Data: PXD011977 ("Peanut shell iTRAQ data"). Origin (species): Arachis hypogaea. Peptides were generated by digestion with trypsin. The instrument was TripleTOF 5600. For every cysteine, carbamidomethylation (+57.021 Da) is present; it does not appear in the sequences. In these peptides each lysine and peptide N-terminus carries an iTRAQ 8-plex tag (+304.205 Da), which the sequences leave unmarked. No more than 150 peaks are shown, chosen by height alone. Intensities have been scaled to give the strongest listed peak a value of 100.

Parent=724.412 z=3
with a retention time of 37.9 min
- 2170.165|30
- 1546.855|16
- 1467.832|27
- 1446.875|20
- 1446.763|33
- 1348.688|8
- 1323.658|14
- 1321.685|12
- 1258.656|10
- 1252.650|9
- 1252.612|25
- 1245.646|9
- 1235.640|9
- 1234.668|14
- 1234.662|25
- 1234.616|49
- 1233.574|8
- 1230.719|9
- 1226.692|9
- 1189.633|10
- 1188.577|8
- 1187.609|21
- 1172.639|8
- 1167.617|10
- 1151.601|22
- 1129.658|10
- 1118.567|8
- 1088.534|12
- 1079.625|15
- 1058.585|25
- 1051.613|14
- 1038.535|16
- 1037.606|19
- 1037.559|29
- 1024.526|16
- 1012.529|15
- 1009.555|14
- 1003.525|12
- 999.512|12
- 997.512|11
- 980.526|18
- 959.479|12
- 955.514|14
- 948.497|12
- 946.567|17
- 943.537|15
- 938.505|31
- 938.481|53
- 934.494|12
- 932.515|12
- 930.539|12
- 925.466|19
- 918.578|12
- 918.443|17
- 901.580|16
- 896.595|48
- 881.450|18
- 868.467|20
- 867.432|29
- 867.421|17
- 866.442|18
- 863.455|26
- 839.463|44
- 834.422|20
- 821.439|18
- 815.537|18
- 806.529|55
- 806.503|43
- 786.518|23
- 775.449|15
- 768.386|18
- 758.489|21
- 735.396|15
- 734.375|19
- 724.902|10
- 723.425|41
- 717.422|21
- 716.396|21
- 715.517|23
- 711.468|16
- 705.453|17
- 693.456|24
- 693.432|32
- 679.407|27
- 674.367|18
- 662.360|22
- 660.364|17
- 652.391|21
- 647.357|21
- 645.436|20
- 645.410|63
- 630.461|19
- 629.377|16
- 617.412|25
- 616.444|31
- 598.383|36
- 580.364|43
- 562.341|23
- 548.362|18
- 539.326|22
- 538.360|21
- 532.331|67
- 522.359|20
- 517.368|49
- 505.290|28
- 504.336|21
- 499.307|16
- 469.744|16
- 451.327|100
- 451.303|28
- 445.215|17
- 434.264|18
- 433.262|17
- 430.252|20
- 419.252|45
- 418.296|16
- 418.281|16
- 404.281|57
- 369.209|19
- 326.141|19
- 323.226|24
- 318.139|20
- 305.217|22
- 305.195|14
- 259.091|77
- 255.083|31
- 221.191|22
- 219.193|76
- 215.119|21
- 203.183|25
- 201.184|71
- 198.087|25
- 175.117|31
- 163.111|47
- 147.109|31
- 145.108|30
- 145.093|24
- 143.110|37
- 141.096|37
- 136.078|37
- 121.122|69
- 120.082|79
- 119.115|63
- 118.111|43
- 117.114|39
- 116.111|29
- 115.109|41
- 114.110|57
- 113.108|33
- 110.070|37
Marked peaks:
  113.108 tag reporter
  114.110 tag reporter
  115.109 tag reporter
  116.111 tag reporter
  117.114 tag reporter
  118.111 tag reporter
  119.115 tag reporter
  121.122 tag reporter
  451.303 y5-H2O++
  451.327 y1
  505.290 b2
  562.341 y2-H2O
  580.364 y2
  647.357 b4
  693.456 y3
  716.396 b5-H2O
  806.529 y4
  863.455 b6-H2O
  881.450 b6
  938.481 b7
  1037.559 b8
  1151.601 b9
  1234.616 b10-H2O
  1235.640 b10-NH3
  1252.650 b10
  1348.688 b11-NH3
Best candidate: EAAASFGVNTILLEK
Confidence in the match: confident
Next best: n/a
Modifications: only the fixed ones
Calculated monoisotopic mass: 2170.2459 Da
Matched intensity: 24%
Cleavages seen: 11 of 14
Protein: Methylcrotonoyl-CoA carboxylase subunit alpha (Ahy_A02g008765, A0A445EFE9)
Measured neutral mass: 2170.214 Da
Order taken from the database: E1-A2, S5-F6